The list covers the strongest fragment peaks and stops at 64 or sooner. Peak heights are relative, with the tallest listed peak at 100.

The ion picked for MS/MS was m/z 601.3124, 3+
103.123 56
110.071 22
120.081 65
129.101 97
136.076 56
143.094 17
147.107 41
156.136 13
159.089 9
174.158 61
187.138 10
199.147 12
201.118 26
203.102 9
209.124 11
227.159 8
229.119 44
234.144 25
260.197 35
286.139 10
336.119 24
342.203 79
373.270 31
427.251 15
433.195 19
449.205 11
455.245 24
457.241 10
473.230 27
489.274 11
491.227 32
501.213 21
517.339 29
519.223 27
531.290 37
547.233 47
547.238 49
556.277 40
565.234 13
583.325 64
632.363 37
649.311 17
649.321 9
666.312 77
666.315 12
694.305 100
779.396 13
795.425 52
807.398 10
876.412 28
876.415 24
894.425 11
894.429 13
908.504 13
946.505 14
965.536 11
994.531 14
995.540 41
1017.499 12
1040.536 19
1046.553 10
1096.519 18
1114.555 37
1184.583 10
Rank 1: SHAHNFISLYGDLLSK (prob. 99%)
Modifications: none | Calculated monoisotopic mass: 1800.9159 Da | Mass error: -0.3 ppm | Share of listed intensity explained: 46% | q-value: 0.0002 | Neutral mass: 1800.915 Da | Stretches of unproven order: S1-H4, G11-L14, S15-K16
Peak assignments:
103.123 56 none
110.071 22 H immonium
120.081 65 F immonium
129.101 97 y1-H2O
136.076 56 Y immonium
143.094 17 none
147.107 41 none
156.136 13 none
159.089 9 none
174.158 61 none
187.138 10 none
199.147 12 none
201.118 26 none
203.102 9 none
209.124 11 none
227.159 8 none
229.119 44 none
234.144 25 y2
260.197 35 none
286.139 10 internal-GDL
336.119 24 internal-YGD
342.203 79 internal-DLL
373.270 31 none
427.251 15 none
433.195 19 b4
449.205 11 internal-LYGD
455.245 24 none
457.241 10 none
473.230 27 none
489.274 11 y9-H2O(2+)
491.227 32 none
501.213 21 none
517.339 29 none
519.223 27 none
531.290 37 none
547.233 47 none
547.238 49 b5
556.277 40 none
565.234 13 none
583.325 64 none
632.363 37 y6
649.311 17 none
649.321 9 none
666.312 77 a6
666.315 12 none
694.305 100 b6
779.396 13 a7
795.425 52 y7
807.398 10 b7
876.412 28 b8-H2O
876.415 24 none
894.425 11 b8
894.429 13 none
908.504 13 y8
946.505 14 none
965.536 11 none
994.531 14 none
995.540 41 y9
1017.499 12 none
1040.536 19 none
1046.553 10 none
1096.519 18 none
1114.555 37 none
1184.583 10 none

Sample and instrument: enzyme=trypsin.